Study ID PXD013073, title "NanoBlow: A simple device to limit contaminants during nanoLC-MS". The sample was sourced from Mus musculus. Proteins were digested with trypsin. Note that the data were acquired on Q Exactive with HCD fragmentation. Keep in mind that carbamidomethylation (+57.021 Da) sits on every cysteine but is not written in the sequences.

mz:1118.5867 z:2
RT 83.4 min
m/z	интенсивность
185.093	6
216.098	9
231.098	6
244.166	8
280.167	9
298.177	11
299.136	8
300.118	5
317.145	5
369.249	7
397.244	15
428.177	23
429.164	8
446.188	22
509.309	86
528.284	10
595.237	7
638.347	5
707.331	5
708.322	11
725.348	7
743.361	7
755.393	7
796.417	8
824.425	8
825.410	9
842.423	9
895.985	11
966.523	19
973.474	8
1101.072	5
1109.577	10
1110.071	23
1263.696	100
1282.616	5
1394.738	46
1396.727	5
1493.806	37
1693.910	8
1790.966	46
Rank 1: QSTEPSIVMPSIGLSAEPPAPK
Chance of being right: 99%
Alternatives: none close
Modified residues: none
Elemental formula: C98H162N24O33S
Monoisotopic mass: 2235.1457 Da
Precursor mass error: +5.9 ppm
Explained intensity: 91%
From protein: Microtubule-associated protein 2 (Map2, P20357)
Position in protein: 237-258
Taxon: Mus musculus
Ions assigned: 185.093 -> internal-PS, 216.098 -> b(2)+, 231.098 -> internal-TE, 244.166 -> y(2)+, 298.177 -> y(3)-NH3+, 299.136 -> b(3)-H2O+, 300.118 -> b(3)-NH3+, 317.145 -> b(3)+, 397.244 -> internal-PSIV, 428.177 -> b(4)-H2O+, 429.164 -> b(4)-NH3+, 446.188 -> b(4)+, 509.309 -> y(5)+, 528.284 -> internal-PSIVM, 638.347 -> y(6)+, 725.348 -> b(7)-H2O+, 743.361 -> b(7)+, 796.417 -> y(8)+, 824.425 -> b(8)-H2O+, 825.410 -> b(8)-NH3+, 842.423 -> b(8)+, 895.985 -> y(18)++, 966.523 -> y(10)+, 973.474 -> b(9)+, 1109.577 -> precursor-H2O++, 1110.071 -> precursor-NH3++, 1263.696 -> y(13)+, 1394.738 -> y(14)+, 1493.806 -> y(15)+, 1693.910 -> y(17)+, 1790.966 -> y(18)+